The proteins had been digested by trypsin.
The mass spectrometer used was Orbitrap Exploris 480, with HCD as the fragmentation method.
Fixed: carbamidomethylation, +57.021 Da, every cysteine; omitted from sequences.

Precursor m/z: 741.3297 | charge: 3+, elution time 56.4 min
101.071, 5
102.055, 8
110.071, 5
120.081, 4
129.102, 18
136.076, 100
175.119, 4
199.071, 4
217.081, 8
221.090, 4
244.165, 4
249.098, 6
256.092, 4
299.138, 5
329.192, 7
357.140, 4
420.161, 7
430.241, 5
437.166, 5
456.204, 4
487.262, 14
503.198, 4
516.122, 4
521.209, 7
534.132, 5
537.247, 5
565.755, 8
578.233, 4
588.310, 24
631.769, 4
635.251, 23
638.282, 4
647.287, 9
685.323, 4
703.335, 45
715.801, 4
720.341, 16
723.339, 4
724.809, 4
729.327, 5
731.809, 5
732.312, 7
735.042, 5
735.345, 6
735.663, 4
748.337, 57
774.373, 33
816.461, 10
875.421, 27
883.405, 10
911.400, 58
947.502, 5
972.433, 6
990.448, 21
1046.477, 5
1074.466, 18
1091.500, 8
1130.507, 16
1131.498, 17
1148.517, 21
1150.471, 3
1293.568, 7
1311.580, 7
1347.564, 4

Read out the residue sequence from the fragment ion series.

The precursor at m/z 741.3297 with charge 3+ has a neutral mass of 2220.967 Da.

y series, read from the C-terminus, beginning at water plus a proton (19.018):
y1 175.119: +156.101 = R
y3 329.192: +154.073 = a gap that may be G + P (this step gives no order)
y4 430.241: +101.049 = T
y5 487.262: +57.021 = G
y6 588.310: +101.048 = T
y7 703.335: +115.025 = D
y8 774.373: +71.038 = A
y9 875.421: +101.048 = T
y10 990.448: +115.027 = D
y11 1091.500: +101.052 = T
y12 1148.517: +57.017 = G
y13 1311.580: +163.063 = Y
Interval from the last y ion to the full peptide (MH+): 910.39 = a gap, left open

The b series goes from the N-terminus, and its starting value is a proton (1.007):
b2 249.098: +248.091 = a gap that may be M(+15.99) + T (this step gives no order)
b4 420.161: +171.063 = a gap that may be G + N (this step gives no order)
b5 521.209: +101.048 = T
b6 578.233: +57.024 = G
b7 635.251: +57.018 = G
b8 748.337: +113.086 = L/I
b9 911.400: +163.063 = Y
b10 1074.466: +163.066 = Y
b ion 1347.564: +273.098 = a gap that may be C(+57.02) + L/I, or S + W (this step gives no order)

The steps fix <248.091><171.063>TGGLYYGTDTADTGT<154.073>R, where a mass stands for residues that they leave open. L is written for L/I.

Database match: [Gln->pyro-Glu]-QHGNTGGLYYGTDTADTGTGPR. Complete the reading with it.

- [Gln->pyro-Glu]-QH: calculated 248.091, observed 248.091
- GN: calculated 171.064, observed 171.063
- GP: calculated 154.074, observed 154.073
Its calculated mass is 2220.967 Da, and the precursor gives 2220.967.

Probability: 99%
Assignments: 136.076 -> immonium Y, 911.400 -> b(9), 748.337 -> b(8), 703.335 -> y(7), 774.373 -> y(8), 875.421 -> y(9), 588.310 -> y(6), 635.251 -> b(7), 990.448 -> y(10), 1148.517 -> y(12), 1074.466 -> b(10), 1130.507 -> y(12)-H2O, 720.341 -> a(8), 487.262 -> y(5), 883.405 -> a(9), 647.287 -> y(13)-H2O²⁺, 1091.500 -> y(11), 565.755 -> y(12)-H2O²⁺, 217.081 -> int. TD, 329.192 -> y(3), 1293.568 -> y(13)-H2O, 521.209 -> b(5), 420.161 -> b(4), 1311.580 -> y(13), 972.433 -> y(10)-H2O, 249.098 -> b(2), 101.071 -> immonium Q, 437.166 -> int. YGTD, 430.241 -> y(4), 537.247 -> y(11)-H2O²⁺, 110.071 -> immonium H, 199.071 -> int. TD-H2O, 685.323 -> y(7)-H2O, 221.090 -> int. YG, 456.204 -> b(9)²⁺, 1347.564 -> b(13), 715.801 -> b(14)-H2O²⁺, 724.809 -> b(14)²⁺, 175.119 -> y(1), 578.233 -> b(6), 503.198 -> b(5)-H2O